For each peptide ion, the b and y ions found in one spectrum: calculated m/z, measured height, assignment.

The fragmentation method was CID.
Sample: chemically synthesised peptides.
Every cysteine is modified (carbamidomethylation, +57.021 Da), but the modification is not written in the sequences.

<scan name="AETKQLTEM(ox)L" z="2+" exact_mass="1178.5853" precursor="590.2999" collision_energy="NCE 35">
<x>201.087 279.137 279.648 302.135 408.180 430.230 451.235 490.260 509.228 524.753 554.781 558.288 622.312 671.372 750.370 772.420 878.465 901.463 979.513 1048.498</x>
<relInt>11 43 3 8 27 8 3 27 89 78 5 76 11 100 24 43 11 46 49 8</relInt>
<ann>"b2" "y2" "b5²⁺" "b3" "y3" "b4" "b8²⁺" "y8²⁺" "y4" "b9²⁺" "y9²⁺" "b5" "y5" "b6" "y6" "b7" "y7" "b8" "y8" "b9"</ann>
</scan>

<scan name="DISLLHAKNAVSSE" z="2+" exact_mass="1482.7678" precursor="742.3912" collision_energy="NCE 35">
<x>229.118 235.092 316.150 322.124 367.688 403.206 421.193 429.234 439.758 471.736 492.230 496.780 528.278 532.298 542.318 581.833 584.820 606.273 625.349 628.336 668.865 679.377 684.878 734.368 750.414 805.405 878.509 942.464 992.552 1055.548 1063.589 1162.658 1168.632 1249.690 1255.664 1336.722</x>
<relInt>6 7 8 19 2 2 6 14 2 10 3 6 7 9 13 33 8 8 40 24 30 37 30 27 23 46 22 90 7 27 30 100 4 8 6 1</relInt>
<ann>"b2" "y2" "b3" "y3" "y7²⁺" "y8²⁺" "y4" "b4" "b8²⁺" "y9²⁺" "y5" "b9²⁺" "y10²⁺" "b10²⁺" "b5" "b11²⁺" "y11²⁺" "y6" "b12²⁺" "y12²⁺" "b13²⁺" "b6" "y13²⁺" "y7" "b7" "y8" "b8" "y9" "b9" "y10" "b10" "b11" "y11" "b12" "y12" "b13"</ann>
</scan>

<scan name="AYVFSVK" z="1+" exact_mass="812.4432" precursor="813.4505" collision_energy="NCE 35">
<x>235.108 246.181 333.213 334.176 480.282 481.245 568.277 579.350 667.345 742.413</x>
<relInt>14 5 52 61 100 23 48 68 23 7</relInt>
<ann>"b2" "y2" "y3" "b3" "y4" "b4" "b5" "y5" "b6" "y6"</ann>
</scan>